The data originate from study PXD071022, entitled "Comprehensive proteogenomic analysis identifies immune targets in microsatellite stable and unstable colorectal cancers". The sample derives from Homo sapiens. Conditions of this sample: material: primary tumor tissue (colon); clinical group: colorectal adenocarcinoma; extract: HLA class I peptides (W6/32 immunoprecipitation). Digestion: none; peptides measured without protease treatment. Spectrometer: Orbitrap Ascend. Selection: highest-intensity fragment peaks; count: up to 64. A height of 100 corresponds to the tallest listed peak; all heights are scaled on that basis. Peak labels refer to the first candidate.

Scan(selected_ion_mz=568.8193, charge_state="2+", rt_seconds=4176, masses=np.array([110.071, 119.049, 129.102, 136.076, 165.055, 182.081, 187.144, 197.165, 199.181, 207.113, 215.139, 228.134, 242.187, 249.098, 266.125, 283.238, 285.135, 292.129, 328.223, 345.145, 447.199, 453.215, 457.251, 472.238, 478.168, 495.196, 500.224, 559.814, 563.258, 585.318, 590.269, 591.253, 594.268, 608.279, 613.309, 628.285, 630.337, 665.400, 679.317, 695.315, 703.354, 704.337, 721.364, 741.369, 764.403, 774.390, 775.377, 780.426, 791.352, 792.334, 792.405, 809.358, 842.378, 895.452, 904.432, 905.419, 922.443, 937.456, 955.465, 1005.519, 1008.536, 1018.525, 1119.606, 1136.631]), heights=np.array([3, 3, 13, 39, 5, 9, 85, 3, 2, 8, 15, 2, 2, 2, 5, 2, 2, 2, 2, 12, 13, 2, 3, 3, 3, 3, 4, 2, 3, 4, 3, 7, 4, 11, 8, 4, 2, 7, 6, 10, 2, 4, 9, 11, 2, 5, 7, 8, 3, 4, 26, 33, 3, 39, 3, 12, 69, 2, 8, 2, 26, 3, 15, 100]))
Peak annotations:
mz,ion
665.40,y(5)
780.43,y(6)
895.45,y(7)
1008.54,y(8)
242.19,b(2)
472.24,b(4)
559.81,precursor-H2O++
1136.63,precursor
136.08,Y immonium
Proposed peptide: KIDDTIRYL
Confidence in the match: confident, 99%
Chemical formula: C51H85N13O16
Mass error: +0.3 ppm
Share of listed intensity explained: 32%
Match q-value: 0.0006
Observed mass: 1135.624 Da
Order taken from the database: T5-L9
Likely co-fragmented peptide: QHDNIIAYY, 2+, precursor 568.77. Ions: y(1) 182.08, b(2) 266.13, y(2) 345.15, b(4) 495.20, b(5) 608.28, b(6) 721.36, b(7) 792.41, b(8) 955.47